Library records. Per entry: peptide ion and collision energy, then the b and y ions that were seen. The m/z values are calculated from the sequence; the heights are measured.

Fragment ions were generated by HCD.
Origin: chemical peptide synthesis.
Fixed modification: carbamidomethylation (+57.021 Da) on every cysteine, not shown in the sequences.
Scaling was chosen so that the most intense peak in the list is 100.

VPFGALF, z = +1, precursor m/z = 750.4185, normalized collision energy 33
166.086	5	y1
197.128	62	b2
279.170	19	y2
344.197	30	b3
401.218	44	b4
472.255	100	b5
554.297	6	y5
585.340	52	b6
651.350	85	y6

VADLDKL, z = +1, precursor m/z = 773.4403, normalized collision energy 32
171.113	21	b2
260.197	59	y2
286.140	100	b3
375.224	35	y3
399.224	14	b4
488.308	17	y4
514.251	24	b5
603.335	14	y5
642.346	16	b6
674.372	8	y6

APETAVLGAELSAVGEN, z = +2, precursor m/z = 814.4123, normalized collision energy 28
133.061	100	y1
262.103	16	y2
319.125	47	y3
399.187	9	b4
418.193	42	y4
470.225	19	b5
489.230	12	y5
569.293	44	b6
576.262	14	y6
682.377	34	b7
689.346	10	y7
739.398	19	b8
810.436	24	b9
939.478	36	b10
946.448	9	y10
1052.562	25	b11
1059.532	8	y11
1139.594	11	b12
1210.631	19	b13
1309.700	14	b14
1366.721	6	b15

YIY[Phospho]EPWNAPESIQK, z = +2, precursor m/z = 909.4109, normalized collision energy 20
147.113	7	y1
275.171	8	y2
277.155	9	b2
520.184	29	b3
585.301	11	y10++
649.227	82	b4
701.383	65	y6
771.337	27	y12++
772.420	34	y7
886.463	10	y8
1046.402	14	b7
1117.439	42	b8
1169.595	100	y10
1541.667	11	y12

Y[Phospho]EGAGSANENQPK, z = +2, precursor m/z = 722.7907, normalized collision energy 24
147.113	2	y1
244.166	58	y2
372.224	8	y3
373.080	54	b2
430.101	51	b3
472.725	5	y9++
486.267	12	y4
501.138	33	b4
508.244	4	y10++
536.755	72	y11++
558.160	12	b5
601.276	9	y12++
615.310	11	y5
645.192	8	b6
716.229	9	b7
729.353	32	y6
800.390	34	y7
830.272	5	b8
887.422	26	y8
944.443	100	y9
959.314	5	b9
1015.480	18	y10
1072.502	66	y11
1201.416	21	b11

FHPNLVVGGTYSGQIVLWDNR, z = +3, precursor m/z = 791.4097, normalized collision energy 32
175.119	54	y1
285.135	54	b2
289.162	92	y2
404.189	22	y3
511.775	10	b10++
590.268	59	y4
609.314	25	b5
703.352	81	y5
708.383	43	b6
802.421	100	y6
807.451	38	b7
864.473	10	b8
915.505	35	y7
921.494	14	b9
1022.542	22	b10
1043.563	11	y8
1044.547	6	y19++
1100.585	32	y9
1185.605	8	b11
1187.617	35	y10
1457.717	10	b14

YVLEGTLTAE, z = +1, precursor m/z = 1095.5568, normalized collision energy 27
219.098	7	y2
263.139	44	b2
320.145	28	y3
376.223	47	b3
433.229	12	y4
505.266	46	b4
534.277	38	y5
562.287	25	b5
591.298	29	y6
663.335	100	b6
720.341	31	y7
776.419	58	b7
833.425	40	y8
877.467	43	b8

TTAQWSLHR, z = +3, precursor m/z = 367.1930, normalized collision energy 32
156.593	6	y2++
175.119	50	y1
203.103	16	b2
213.135	3	y3++
256.651	6	y4++
312.178	54	y2
349.690	6	y5++
413.720	2	y6++
425.262	38	y3
449.238	4	y7++
499.762	1	y8++
512.294	95	y4
698.373	100	y5
826.432	13	y6
897.469	1	y7

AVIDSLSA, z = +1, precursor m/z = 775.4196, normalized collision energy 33
171.113	100	b2
177.087	29	y2
284.197	43	b3
290.171	9	y3
399.224	38	b4
486.256	64	b5
492.230	6	y5
599.340	8	b6
605.314	6	y6